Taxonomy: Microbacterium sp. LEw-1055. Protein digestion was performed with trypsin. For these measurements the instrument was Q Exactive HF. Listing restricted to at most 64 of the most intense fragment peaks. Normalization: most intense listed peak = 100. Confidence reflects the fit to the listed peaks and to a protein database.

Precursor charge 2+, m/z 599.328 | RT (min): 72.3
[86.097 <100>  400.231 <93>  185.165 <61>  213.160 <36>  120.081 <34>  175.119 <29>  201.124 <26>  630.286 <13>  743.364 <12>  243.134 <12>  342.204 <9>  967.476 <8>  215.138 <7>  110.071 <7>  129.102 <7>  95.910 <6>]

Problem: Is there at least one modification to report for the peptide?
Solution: No reportable modification.

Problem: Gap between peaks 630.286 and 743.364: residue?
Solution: Spacing 113.078 -> leucine or isoleucine (L/I), residue mass 113.084.

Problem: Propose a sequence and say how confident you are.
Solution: VLELLDDPQR
Certainty: 99%

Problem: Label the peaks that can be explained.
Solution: y1 (175.119), y3 (400.231), y5 (630.286), y6 (743.364), b2 (213.160), b3 (342.204), y8-H2O (967.476), a2 (185.165), LE-CO internal (215.138), LE internal (243.134), imm. L/I (86.097)

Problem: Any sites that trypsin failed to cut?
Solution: Missed cleavages: none.

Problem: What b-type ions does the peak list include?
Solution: b2 and b3.

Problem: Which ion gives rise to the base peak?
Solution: The m/z 86.097 peak is imm. L/I, meaning the immonium ion of leucine or isoleucine.

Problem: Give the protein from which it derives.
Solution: tetrahydrofolate synthase (RSA3_01850, A0A147FBW2, Microbacterium testaceum), residues 33 to 42.